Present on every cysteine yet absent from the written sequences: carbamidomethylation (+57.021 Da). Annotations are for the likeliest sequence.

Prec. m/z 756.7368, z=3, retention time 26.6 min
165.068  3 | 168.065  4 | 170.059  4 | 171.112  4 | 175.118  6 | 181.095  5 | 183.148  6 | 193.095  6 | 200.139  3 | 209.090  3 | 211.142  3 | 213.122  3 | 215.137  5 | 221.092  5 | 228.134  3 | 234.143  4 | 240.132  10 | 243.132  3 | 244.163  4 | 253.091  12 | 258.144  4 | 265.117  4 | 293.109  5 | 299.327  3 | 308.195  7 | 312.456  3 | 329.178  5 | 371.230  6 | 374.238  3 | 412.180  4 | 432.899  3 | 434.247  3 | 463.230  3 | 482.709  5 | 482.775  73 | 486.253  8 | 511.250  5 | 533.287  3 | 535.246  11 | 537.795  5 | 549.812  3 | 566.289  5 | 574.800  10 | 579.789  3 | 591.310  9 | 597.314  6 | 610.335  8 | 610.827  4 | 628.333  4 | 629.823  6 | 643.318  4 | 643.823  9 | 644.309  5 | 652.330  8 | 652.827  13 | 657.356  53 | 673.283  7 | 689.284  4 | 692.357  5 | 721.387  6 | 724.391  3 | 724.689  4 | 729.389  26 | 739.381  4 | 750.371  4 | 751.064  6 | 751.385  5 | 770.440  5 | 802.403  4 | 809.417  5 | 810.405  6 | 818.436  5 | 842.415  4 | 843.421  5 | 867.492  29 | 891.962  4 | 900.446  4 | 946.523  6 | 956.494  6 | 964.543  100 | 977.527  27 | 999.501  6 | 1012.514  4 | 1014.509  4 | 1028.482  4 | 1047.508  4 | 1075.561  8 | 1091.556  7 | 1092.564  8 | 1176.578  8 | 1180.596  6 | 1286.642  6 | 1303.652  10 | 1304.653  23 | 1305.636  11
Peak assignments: 964.543 is y9, 482.775 is y9++, 657.356 is y6, 867.492 is y8, 1304.653 is b11, 652.827 is b11++, 240.132 is b2-H2O, 643.823 is b11-H2O++, 591.310 is int. PPIPAD, 1075.561 is y10-NH3, 486.253 is b4, 1176.578 is b10, 308.195 is int. PPI, 1286.642 is b11-H2O, 597.314 is b5-NH3, 193.095 is int. GY-CO, 751.064 is precursor-NH3+++, 183.148 is int. PI-CO, 371.230 is b3, 956.494 is b8, 946.523 is y9-H2O, 537.795 is y10-H2O++, 843.421 is b7, 644.309 is b11-NH3++, 511.250 is int. PADQV, 770.440 is y7, 221.092 is int. GY, 692.357 is b12-H2O++, 215.137 is int. EL-CO, 329.178 is y6++, 891.962 is y16++, 628.333 is y11++, 412.180 is int. PADQ, 258.144 is b2, 171.112 is int. IG, 579.789 is b10-H2O++, 374.238 is y3, 200.139 is int. QV-CO, 434.247 is y8++, 228.134 is int. QV, 211.142 is int. PI, 243.132 is int. EL
Peptide call: KELDKNN[Deamidated]IGYQPPIPADQVK, 55%; or KELDKN[Deamidated]NIGYQPPIPADQVK, 40%
The site of the modification is ambiguous.

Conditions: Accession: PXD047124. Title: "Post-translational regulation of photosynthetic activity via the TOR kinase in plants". Taxonomy: Nicotiana benthamiana. The sample: material: leaf; treatment: AZD-8055 (TOR inhibitor); dose: 10 µM. Protease: trypsin. Fragmentation was carried out by HCD, with Q Exactive as the instrument.